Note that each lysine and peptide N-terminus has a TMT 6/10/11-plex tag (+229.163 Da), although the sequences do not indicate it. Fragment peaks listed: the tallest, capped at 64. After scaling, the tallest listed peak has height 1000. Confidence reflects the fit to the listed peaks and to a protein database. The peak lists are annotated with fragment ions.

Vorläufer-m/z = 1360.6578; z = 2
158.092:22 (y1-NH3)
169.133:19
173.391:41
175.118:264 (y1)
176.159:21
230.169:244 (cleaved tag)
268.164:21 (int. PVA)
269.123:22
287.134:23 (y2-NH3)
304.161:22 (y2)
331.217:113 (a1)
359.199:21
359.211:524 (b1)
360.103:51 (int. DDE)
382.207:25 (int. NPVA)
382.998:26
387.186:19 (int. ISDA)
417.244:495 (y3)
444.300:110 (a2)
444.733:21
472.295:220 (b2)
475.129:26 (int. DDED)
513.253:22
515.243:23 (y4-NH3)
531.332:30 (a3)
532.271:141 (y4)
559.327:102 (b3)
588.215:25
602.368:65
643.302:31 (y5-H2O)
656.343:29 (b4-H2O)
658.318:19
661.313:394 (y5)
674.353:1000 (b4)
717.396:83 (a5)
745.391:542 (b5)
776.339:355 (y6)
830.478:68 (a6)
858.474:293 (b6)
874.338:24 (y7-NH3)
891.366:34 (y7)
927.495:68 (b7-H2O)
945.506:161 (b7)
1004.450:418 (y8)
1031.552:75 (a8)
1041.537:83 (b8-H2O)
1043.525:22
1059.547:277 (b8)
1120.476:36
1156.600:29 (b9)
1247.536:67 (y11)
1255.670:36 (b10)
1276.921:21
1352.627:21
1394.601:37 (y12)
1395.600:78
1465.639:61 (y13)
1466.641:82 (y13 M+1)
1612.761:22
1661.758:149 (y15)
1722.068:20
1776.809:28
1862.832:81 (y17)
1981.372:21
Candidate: EISDAISNPVAFGADLDDEDLER
How sure: 0.99
Theoretical neutral mass: 2719.3027 Da
Error: -0.6 ppm
Backbone bonds with an ion: 20 of 22
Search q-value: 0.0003
Source protein: Charged multivesicular body protein 4 (shrb, Q8T0Q4)
Protein's organism: Drosophila melanogaster
Measured neutral mass: 2719.301 Da
Order not shown by the fragments: G13-D15

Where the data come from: The sample is from Drosophila melanogaster. Conditions of this sample: run type: fraction series; strain: w1118; material: thorax (skeletal muscle), male; mixed conditions: age 1 week and 8 weeks; fraction: 4. Digestion was done with trypsin. Mass spectrometer: Orbitrap Fusion. Fragmentation method: HCD.